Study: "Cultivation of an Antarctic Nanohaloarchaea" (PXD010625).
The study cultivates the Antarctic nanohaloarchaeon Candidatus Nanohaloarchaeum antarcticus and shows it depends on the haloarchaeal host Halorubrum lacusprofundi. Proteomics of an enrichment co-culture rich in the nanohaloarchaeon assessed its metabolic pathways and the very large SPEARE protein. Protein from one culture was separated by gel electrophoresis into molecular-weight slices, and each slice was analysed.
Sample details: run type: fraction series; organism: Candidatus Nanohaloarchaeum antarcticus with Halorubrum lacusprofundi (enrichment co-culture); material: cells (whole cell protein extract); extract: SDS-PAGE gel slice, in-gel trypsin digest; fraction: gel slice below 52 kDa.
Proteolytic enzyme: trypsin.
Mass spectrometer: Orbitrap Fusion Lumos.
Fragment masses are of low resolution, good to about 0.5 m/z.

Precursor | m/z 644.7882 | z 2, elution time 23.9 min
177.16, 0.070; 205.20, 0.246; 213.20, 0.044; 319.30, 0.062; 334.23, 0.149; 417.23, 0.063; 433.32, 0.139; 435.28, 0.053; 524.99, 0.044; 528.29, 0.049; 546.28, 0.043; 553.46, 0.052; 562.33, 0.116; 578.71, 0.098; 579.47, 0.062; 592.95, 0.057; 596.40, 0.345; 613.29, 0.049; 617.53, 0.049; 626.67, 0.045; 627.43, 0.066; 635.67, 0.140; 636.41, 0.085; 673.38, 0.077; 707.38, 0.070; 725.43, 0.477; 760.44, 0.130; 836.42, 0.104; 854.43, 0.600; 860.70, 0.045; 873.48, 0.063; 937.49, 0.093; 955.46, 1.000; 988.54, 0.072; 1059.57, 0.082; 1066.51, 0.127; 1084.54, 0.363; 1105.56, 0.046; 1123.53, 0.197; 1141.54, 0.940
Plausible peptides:
1) FGETEEYNTAK 99%
Formula: C56H81N13O22 | Error: -0.0 ppm | Explained intensity: 82% | Bond coverage: 8 of 10 | Observed mass: 1287.562 Da
Annotation:
mz,ion
955.46,y8
1141.54,y10
854.43,y7
725.43,y6
1084.54,y9
596.40,y5
205.20,b2
1123.53,y10-H2O
334.23,b3
635.67,p-H2O²⁺
433.32,y4
1066.51,y9-H2O
562.33,y10-H2O²⁺
836.42,y7-H2O
937.49,y8-H2O
177.16,a2
707.38,y6-H2O
417.23,b4-H2O
319.30,y3
435.28,b4
546.28,b5-H2O